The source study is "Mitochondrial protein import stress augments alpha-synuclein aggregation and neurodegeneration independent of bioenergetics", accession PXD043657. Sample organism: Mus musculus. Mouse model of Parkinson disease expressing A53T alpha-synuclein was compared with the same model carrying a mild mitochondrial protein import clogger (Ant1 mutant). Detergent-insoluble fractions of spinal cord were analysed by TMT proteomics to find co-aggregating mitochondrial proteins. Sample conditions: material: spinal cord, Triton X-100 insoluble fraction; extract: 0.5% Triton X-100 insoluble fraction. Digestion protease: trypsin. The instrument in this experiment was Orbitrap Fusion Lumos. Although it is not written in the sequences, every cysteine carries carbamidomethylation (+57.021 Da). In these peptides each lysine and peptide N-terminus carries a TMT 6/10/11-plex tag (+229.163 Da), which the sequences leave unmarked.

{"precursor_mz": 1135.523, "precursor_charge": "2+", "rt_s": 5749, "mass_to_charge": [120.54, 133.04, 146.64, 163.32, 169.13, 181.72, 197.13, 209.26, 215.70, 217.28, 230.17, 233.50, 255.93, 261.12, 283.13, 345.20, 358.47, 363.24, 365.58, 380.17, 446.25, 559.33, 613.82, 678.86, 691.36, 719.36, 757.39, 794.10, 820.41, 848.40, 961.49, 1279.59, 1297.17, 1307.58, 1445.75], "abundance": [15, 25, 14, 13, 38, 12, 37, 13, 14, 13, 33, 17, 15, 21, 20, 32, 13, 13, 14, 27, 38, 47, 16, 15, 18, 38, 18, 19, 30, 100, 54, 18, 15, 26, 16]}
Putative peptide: DTICELCGESHPYPVTY [99%]
Modifications: only the fixed ones
Matched intensity: 66%
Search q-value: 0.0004
Protein match: E3 ubiquitin-protein ligase MYCBP2 (Mycbp2, Q7TPH6)
Protein's organism: Mus musculus
Peptide ends: one end was not made by the enzyme
Stretches of unproven order: C7-E9, S10-V15, T16-Y17
Fragment ions:
| m/z | ion |
|---|---|
| 133.04 | imm C(cam) |
| 169.13 | int PV-CO |
| 197.13 | int PV |
| 230.17 | intact tag |
| 261.12 | int PY |
| 283.13 | y2 |
| 345.20 | b1 |
| 446.25 | b2 |
| 559.33 | b3 |
| 691.36 | a4 |
| 719.36 | b4 |
| 820.41 | a5 |
| 848.40 | b5 |
| 961.49 | b6 |
| 1279.59 | a9 |
| 1307.58 | b9 |